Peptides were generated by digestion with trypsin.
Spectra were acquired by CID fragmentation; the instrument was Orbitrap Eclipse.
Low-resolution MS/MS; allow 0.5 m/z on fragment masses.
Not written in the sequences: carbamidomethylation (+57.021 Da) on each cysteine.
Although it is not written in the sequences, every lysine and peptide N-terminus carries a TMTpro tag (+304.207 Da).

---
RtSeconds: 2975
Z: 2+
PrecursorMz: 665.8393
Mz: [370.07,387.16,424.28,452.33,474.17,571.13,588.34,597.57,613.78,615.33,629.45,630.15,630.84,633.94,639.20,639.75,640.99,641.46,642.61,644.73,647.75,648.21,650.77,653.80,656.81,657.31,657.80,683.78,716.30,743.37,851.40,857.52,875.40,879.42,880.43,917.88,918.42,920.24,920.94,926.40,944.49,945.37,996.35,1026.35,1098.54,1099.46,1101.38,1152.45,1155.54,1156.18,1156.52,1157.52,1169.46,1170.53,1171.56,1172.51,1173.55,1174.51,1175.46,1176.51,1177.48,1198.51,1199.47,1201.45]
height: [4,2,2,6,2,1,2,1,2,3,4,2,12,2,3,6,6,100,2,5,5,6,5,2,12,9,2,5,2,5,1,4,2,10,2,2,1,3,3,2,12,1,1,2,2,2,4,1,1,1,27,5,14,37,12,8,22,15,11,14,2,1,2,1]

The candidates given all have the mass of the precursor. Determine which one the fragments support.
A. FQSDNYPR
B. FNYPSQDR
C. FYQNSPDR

Candidate C: FYQNSPDR. A count of matched b and y ions gives 3 for A, 3 for B and 11 for C.

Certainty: confident, 99%
Interpreted peaks:
387.16 → y3
474.17 → y4
588.34 → y5
879.42 → y7
452.33 → b1
615.33 → b2
743.37 → b3
857.52 → b4
944.49 → b5
1156.52 → b7
656.81 → p-H2O^2
880.43 → y7 iso1
945.37 → b5 iso1
1157.52 → b7 iso1